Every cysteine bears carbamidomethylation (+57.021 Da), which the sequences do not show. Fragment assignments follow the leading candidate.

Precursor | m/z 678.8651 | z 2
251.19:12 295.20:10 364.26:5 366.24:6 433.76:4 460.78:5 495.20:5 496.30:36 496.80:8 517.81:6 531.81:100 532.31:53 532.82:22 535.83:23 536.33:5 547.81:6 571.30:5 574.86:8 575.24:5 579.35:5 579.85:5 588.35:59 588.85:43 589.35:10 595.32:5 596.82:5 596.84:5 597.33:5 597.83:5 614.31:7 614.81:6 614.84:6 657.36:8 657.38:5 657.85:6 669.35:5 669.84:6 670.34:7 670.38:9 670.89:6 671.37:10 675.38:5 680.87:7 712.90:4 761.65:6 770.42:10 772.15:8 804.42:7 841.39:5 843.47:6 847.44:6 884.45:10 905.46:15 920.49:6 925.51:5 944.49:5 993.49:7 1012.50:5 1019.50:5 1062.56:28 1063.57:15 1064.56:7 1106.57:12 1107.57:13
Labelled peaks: y2+ +IY at 295.20, y3+ +A at 366.24, y9+ at 993.49, y10+ +I at 1106.57, b2+ +HL at 251.19, b3+ +I at 364.26, b8+ at 920.49, b9++ +A at 496.30, b10+ +A at 1062.56, b10++ at 531.81, b11++ +I at 588.35, y8-NH3+ at 905.46, b10+ M+1 at 1063.57
ID: HLIAREAEAAIY
P(correct): 0.99
Elemental formula: C61H97N17O18
Calculated mass: 1355.7197 Da
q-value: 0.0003
Protein match: Pyruvate kinase PKM (PKM, P14618)
Organism: Homo sapiens
Termini: one end was not made by the enzyme

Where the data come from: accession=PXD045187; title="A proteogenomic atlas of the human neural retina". Taxonomy: Homo sapiens. Experimental condition: material: neural retina; clinical group: healthy (no visual impairment). Proteins were subjected to digestion with chymotrypsin. The experiment used timsTOF Pro 2 as its mass spectrometer. Fragment m/z values are accurate only to about 0.5.